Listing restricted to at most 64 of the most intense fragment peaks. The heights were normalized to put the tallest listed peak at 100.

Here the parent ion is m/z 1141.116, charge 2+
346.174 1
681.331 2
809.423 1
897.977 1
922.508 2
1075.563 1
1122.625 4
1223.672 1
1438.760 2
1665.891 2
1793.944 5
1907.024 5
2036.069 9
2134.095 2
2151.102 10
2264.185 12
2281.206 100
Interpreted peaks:
m/z 681.33: b6
m/z 809.42: b7
m/z 922.51: b8
m/z 1122.63: b10
m/z 1223.67: b11
m/z 1438.76: b13
m/z 1665.89: b15
m/z 1793.94: b16
m/z 1907.02: b17
m/z 2036.07: b18
m/z 1075.56: b19 2+
m/z 2281.21: prec
Plausible peptides:
1. (-17.03)-QQGRLDKLTVTSQNLQLENL: confident
Modifications: cyclisation to pyroglutamate on the N-terminus | Monoisotopic mass: 2280.2074 Da | Explained intensity: 84% | Residues the ladder does not order: Q1-D6, T9-V10, S12-Q13, N14-L15

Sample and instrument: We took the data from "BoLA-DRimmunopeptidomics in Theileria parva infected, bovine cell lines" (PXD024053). This one is from Bos taurus. Cell lysis, BoLA-I depletion then BoLA-DR immunoaffinity capture (ILA-21), acid elution, RP-HPLC fractionation with odd/even pooling; nanoLC-MS/MS on PepMap C18, HCD top20 on Orbitrap Fusion Lumos or Q Exactive HF-X. No enzymatic digestion preceded the measurement of these peptides.